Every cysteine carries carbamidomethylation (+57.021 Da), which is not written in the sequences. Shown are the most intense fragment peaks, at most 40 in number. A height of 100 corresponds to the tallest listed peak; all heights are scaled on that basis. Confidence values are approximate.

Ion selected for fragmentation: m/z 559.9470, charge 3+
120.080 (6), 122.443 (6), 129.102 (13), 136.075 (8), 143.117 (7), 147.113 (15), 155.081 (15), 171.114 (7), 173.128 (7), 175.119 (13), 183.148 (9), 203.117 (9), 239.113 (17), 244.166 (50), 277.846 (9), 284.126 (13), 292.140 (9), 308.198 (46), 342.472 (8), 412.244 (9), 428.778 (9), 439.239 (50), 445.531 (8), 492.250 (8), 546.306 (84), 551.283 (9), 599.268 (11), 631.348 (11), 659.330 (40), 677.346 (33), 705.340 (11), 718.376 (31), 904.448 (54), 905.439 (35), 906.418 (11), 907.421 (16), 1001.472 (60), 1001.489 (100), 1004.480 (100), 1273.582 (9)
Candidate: HTPPLMPGESLDQQK
Confidence in the match: 0.99
Alternatives: none close
Formula: C72H116N20O24S
Calculated monoisotopic mass: 1676.8192 Da
Precursor error: -0.0 ppm
Bond coverage: 7 of 14
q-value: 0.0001
From protein: Zinc finger MYM-type protein 3 isoform X1 (LOC113499467, A0A7E5W553)
Position in protein: 1029-1043
Protein's organism: Trichoplusia ni
Order not shown by the fragments: H1-T2, P3-L5, G8-E9, L11-Q14
Matched peaks:
* 129.102 = y1-H2O
* 147.113 = y1
* 155.081 = int. PG
* 239.113 = b2
* 284.126 = int. PGE
* 308.198 = int. PPL
* 439.239 = int. PPLM
* 492.250 = y9-H2O 2+
* 546.306 = b5
* 599.268 = int. PGESLD
* 631.348 = y5
* 659.330 = b6-H2O
* 677.346 = b6
* 718.376 = y6
* 904.448 = y8
* 1001.489 = y9

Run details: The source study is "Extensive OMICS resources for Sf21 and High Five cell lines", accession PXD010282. Species in the dataset: Spodoptera frugiperda and Trichoplusia ni. Sample details: strain: High Five; material: cells; extract: tryptic peptides, high pH reversed-phase prefractionated; method: MaxQuant Andromeda peak list, HCD FTMS. The sample was digested using trypsin. Charge deconvolution was applied to those fragments whose charge was readable.